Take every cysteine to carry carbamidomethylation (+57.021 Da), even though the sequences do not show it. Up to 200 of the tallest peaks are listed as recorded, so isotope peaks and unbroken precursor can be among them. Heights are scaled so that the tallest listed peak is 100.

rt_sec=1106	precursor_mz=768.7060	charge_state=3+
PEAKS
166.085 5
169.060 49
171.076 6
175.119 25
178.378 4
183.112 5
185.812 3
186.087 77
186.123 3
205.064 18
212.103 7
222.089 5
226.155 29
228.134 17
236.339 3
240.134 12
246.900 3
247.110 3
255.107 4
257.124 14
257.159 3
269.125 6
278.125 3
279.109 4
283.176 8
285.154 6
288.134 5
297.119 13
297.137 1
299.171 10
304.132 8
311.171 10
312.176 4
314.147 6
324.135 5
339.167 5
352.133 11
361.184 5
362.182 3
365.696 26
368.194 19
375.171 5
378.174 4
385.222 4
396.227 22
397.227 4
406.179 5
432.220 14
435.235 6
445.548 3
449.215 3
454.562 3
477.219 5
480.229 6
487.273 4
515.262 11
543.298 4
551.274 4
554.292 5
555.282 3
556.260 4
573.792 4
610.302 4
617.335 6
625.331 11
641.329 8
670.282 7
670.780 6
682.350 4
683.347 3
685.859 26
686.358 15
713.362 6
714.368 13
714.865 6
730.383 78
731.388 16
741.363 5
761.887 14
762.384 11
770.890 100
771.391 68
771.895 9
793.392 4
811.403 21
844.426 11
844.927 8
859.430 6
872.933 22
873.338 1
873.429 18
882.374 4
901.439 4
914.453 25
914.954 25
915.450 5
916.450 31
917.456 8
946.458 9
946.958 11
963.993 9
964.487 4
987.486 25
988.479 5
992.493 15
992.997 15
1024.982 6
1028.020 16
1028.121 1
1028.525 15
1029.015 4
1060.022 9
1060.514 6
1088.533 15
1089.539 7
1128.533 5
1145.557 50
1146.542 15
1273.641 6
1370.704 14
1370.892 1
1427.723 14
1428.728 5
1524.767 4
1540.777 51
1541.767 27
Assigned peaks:
| m/z | ion |
|---|---|
| 169.060 | b2-NH3 |
| 171.076 | internal-P[Oxidation]G |
| 175.119 | y1 |
| 186.087 | b2 |
| 186.123 | internal-KG |
| 205.064 | internal-M[Oxidation]G |
| 226.155 | internal-PK |
| 228.134 | internal-AGV |
| 247.110 | internal-VM[Oxidation] |
| 257.124 | b3 |
| 257.159 | internal-GKA |
| 283.176 | internal-GPK |
| 297.119 | b4-NH3 |
| 299.171 | internal-P[Oxidation]GK |
| 304.132 | internal-GVM[Oxidation] |
| 314.147 | b4 |
| 352.133 | internal-M[Oxidation]GF |
| 361.184 | y3 |
| 365.696 | y7++ |
| 375.171 | internal-AGVM[Oxidation] |
| 396.227 | internal-P[Oxidation]GPK |
| 397.227 | internal-P[Oxidation]GPK iso1 |
| 432.220 | y4 |
| 554.292 | internal-P[Oxidation]GPKGT |
| 617.335 | y6 |
| 685.859 | y14++ |
| 686.358 | y14++ iso1 |
| 713.362 | y7-NH3 |
| 714.368 | y15++ |
| 714.865 | y15++ iso1 |
| 730.383 | y7 |
| 731.388 | y7 iso1 |
| 761.887 | y16-H2O++ |
| 762.384 | y16-H2O++ iso1 |
| 770.890 | y16++ |
| 771.391 | y16++ iso1 |
| 771.895 | y16++ iso2 |
| 844.426 | y17++ |
| 844.927 | y17++ iso1 |
| 859.430 | y8 |
| 872.933 | y18++ |
| 873.429 | y18++ iso1 |
| 914.453 | y19-CH4SO++ |
| 914.954 | y19-CH4SO++ iso1 |
| 915.450 | y19-CH4SO++ iso2 |
| 916.450 | y9 |
| 917.456 | y9 iso1 |
| 946.458 | y19++ |
| 946.958 | y19++ iso1 |
| 987.486 | y10 |
| 1028.020 | y22-CH4SO++ |
| 1028.525 | y22-CH4SO++ iso1 |
| 1060.022 | y22++ |
| 1088.533 | y11 |
| 1089.539 | y11 iso1 |
| 1128.533 | y12-NH3 |
| 1145.557 | y12 |
| 1273.641 | y13 |
| 1370.704 | y14 |
| 1427.723 | y15 |
| 1428.728 | y15 iso1 |
| 1540.777 | y16 |
Possible sequences:
1. GQAGVM[Oxidation]GFP[Oxidation]GPKGTAGEP[Oxidation]GKAGER, fairly high
Theoretical neutral mass: 2303.0964 Da | Precursor error: -0.1 ppm | From protein: Collagen alpha-1(I) chain (Col1a1, P02454) | Location: 564-587 | Neutral mass: 2303.096 Da | Order not shown by the fragments: G1-Q2, G19-K20, G22-E23

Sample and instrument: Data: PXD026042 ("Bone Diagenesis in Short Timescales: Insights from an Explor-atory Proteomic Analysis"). This one is from Rattus rattus. Bone decalcified in 10% formic acid; the insoluble pellet was extracted with guanidine hydrochloride, buffer-exchanged, reduced, alkylated, trypsin-digested and C18-desalted; nanoLC-MS/MS on a Q Exactive Plus with a top-10 DDA method. Conditions of this sample: material: limb bone; extract: acid-insoluble guanidine hydrochloride extract. Cleavage enzyme: trypsin.